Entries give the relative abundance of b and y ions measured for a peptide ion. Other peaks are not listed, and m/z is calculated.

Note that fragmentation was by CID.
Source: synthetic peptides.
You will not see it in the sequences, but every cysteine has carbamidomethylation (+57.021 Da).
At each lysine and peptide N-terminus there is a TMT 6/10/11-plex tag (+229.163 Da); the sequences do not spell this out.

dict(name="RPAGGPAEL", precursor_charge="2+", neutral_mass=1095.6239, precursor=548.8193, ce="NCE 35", peakList=[(306.195, 2, "b4 2+"), (334.706, 2, "b5 2+"), (383.232, 9, "b6 2+"), (386.271, 10, "b1"), (418.751, 21, "b7 2+"), (429.234, 3, "y4"), (483.324, 100, "b2"), (486.256, 2, "y5"), (611.383, 3, "b4"), (668.404, 4, "b5"), (711.367, 10, "y8"), (836.494, 7, "b7"), (965.537, 4, "b8")])

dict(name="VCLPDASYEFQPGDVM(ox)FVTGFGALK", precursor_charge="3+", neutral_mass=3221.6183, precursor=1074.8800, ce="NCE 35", peakList=[(376.276, 18, "y1"), (489.269, 17, "b2"), (560.397, 9, "y3"), (584.850, 1, "y9 2+"), (602.353, 11, "b3"), (617.418, 31, "y4"), (658.368, 2, "y10 2+"), (699.406, 2, "b4"), (707.902, 3, "y11 2+"), (764.487, 15, "y5"), (765.415, 5, "y12 2+"), (814.433, 6, "b5"), (821.508, 32, "y6"), (842.453, 100, "y14 2+"), (885.470, 10, "b6"), (906.482, 14, "y15 2+"), (922.556, 35, "y7"), (972.502, 11, "b7"), (980.016, 4, "y16 2+"), (1021.624, 10, "y8"), (1044.537, 6, "y17 2+"), (1126.069, 2, "y18 2+"), (1135.566, 12, "b8"), (1168.693, 9, "y9"), (1169.585, 4, "y19 2+"), (1264.608, 16, "b9"), (1311.143, 1, "y22 2+"), (1315.728, 12, "y10"), (1367.685, 18, "y23 2+"), (1411.677, 17, "b10"), (1414.797, 5, "y11"), (1529.823, 3, "y12"), (1539.735, 86, "b11"), (1586.845, 1, "y13"), (1683.898, 15, "y14"), (1808.836, 3, "b14"), (1907.905, 4, "b15")])

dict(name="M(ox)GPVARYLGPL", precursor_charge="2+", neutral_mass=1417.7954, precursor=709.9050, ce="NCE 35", peakList=[(229.155, 30, "y2"), (286.176, 30, "y3"), (377.206, 42, "b1"), (395.235, 3, "y7 2+"), (399.260, 9, "y4"), (429.247, 25, "b6 2+"), (434.227, 14, "b2"), (444.769, 5, "y8 2+"), (493.295, 6, "y9 2+"), (510.779, 36, "b7 2+"), (521.806, 20, "y10 2+"), (531.280, 14, "b3"), (562.324, 18, "y5"), (567.321, 70, "b8 2+"), (595.831, 58, "b9 2+"), (630.348, 32, "b4"), (644.358, 53, "b10 2+"), (718.425, 23, "y6"), (789.462, 31, "y7"), (857.486, 22, "b6"), (888.530, 12, "y8"), (985.583, 75, "y9"), (1020.550, 15, "b7"), (1042.604, 100, "y10"), (1133.634, 14, "b8"), (1190.655, 26, "b9")])

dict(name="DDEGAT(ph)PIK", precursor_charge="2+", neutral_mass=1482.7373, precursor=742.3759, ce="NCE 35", peakList=[(345.197, 4, "b1"), (376.276, 15, "y1"), (384.217, 3, "y4 2+"), (460.224, 18, "b2"), (489.360, 3, "y2"), (570.281, 69, "y8 2+"), (586.413, 100, "y3"), (589.267, 8, "b3"), (646.288, 3, "b4"), (717.325, 8, "b5"), (895.485, 3, "y6"), (898.339, 3, "b6"), (1024.528, 2, "y7"), (1108.476, 4, "b8"), (1139.555, 3, "y8")])

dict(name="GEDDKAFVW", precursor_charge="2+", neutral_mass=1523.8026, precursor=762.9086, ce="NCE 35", peakList=[(287.192, 1, "b1"), (416.234, 5, "b2"), (502.277, 9, "b5 2+"), (531.261, 36, "b3"), (537.795, 16, "b6 2+"), (611.329, 86, "b7 2+"), (646.288, 79, "b4"), (660.864, 100, "b8 2+"), (879.529, 38, "y5"), (994.556, 26, "y6"), (1003.546, 1, "b5"), (1074.583, 2, "b6"), (1109.583, 4, "y7"), (1221.652, 2, "b7")])

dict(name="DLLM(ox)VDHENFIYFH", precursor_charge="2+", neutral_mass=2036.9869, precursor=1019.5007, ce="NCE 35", peakList=[(303.145, 3, "y2"), (345.197, 5, "b1"), (458.281, 5, "b2"), (466.208, 11, "y3"), (535.281, 2, "b7 2+"), (571.365, 8, "b3"), (579.293, 3, "y4"), (599.802, 5, "b8 2+"), (656.824, 16, "b9 2+"), (718.401, 5, "b4"), (726.361, 3, "y5"), (730.358, 52, "b10 2+"), (786.900, 43, "b11 2+"), (817.469, 6, "b5"), (840.404, 6, "y6"), (847.406, 2, "y13 2+"), (868.432, 100, "b12 2+"), (932.496, 29, "b6"), (941.966, 17, "b13 2+"), (969.446, 6, "y7"), (1069.555, 5, "b7"), (1106.505, 24, "y8"), (1198.598, 6, "b8"), (1221.532, 6, "y9"), (1312.641, 3, "b9"), (1320.601, 3, "y10"), (1459.709, 6, "b10"), (1467.636, 2, "y11"), (1572.793, 16, "b11"), (1693.804, 2, "y13"), (1735.856, 8, "b12"), (1882.925, 5, "b13")])

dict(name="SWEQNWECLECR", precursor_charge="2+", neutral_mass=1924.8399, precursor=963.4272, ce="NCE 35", peakList=[(433.678, 5, "y6 2+"), (503.282, 5, "b2"), (526.718, 3, "y7 2+"), (632.324, 5, "b3"), (760.383, 100, "b4"), (866.349, 3, "y6"), (874.426, 8, "b5"), (1052.429, 51, "y7"), (1060.505, 51, "b6"), (1166.472, 51, "y8"), (1189.548, 97, "b7"), (1294.530, 69, "y9"), (1349.578, 31, "b8"), (1423.573, 41, "y10"), (1462.662, 28, "b9"), (1591.705, 79, "b10"), (1609.652, 49, "y11"), (1751.735, 33, "b11")])

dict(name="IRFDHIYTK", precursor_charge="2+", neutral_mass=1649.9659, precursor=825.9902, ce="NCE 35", peakList=[(343.254, 1, "b1"), (376.276, 9, "y1"), (377.239, 1, "y4 2+"), (477.323, 7, "y2"), (499.355, 3, "b2"), (640.387, 18, "y3"), (646.424, 2, "b3"), (654.867, 2, "y8 2+"), (753.471, 6, "y4"), (761.451, 100, "b4"), (890.530, 85, "y5"), (898.510, 4, "b5"), (1005.557, 3, "y6"), (1011.594, 5, "b6"), (1152.625, 5, "y7"), (1174.657, 5, "b7"), (1275.705, 3, "b8")])

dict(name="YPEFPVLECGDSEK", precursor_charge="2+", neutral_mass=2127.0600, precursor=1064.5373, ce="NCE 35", peakList=[(376.276, 20, "y1"), (393.234, 62, "b1"), (490.286, 3, "b2"), (505.318, 6, "y2"), (592.350, 92, "y3"), (619.329, 58, "b3"), (681.842, 9, "y10 2+"), (707.377, 5, "y4"), (755.376, 9, "y11 2+"), (764.399, 20, "y5"), (766.397, 52, "b4"), (819.898, 2, "y12 2+"), (863.450, 5, "b5"), (868.424, 33, "y13 2+"), (924.429, 45, "y6"), (962.518, 24, "b6"), (1053.472, 15, "y7"), (1075.603, 9, "b7"), (1166.556, 34, "y8"), (1204.645, 22, "b8"), (1265.625, 9, "y9"), (1362.677, 91, "y10"), (1364.676, 11, "b9"), (1421.697, 3, "b10"), (1509.746, 35, "y11"), (1536.724, 62, "b11"), (1623.756, 3, "b12"), (1638.788, 4, "y12"), (1735.841, 100, "y13"), (1752.799, 7, "b13")])

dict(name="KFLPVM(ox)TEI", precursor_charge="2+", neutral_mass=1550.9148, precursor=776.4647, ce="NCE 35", peakList=[(472.820, 8, "b4 2+"), (509.228, 4, "y4"), (522.354, 46, "b5 2+"), (587.428, 15, "b1"), (595.872, 46, "b6 2+"), (646.396, 42, "b7 2+"), (705.349, 35, "y6"), (710.917, 100, "b8 2+"), (734.497, 19, "b2"), (818.433, 4, "y7"), (847.581, 96, "b3"), (1043.702, 27, "b5"), (1190.737, 8, "b6")])

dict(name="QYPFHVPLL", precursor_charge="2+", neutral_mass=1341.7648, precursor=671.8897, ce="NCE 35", peakList=[(245.186, 2, "y2"), (342.239, 36, "y3"), (441.307, 5, "y4"), (451.740, 44, "b5 2+"), (501.274, 42, "b6 2+"), (521.292, 3, "b2"), (549.800, 7, "b7 2+"), (578.366, 1, "y5"), (606.342, 24, "b8 2+"), (765.413, 11, "b4"), (902.472, 14, "b5"), (1001.541, 100, "b6")])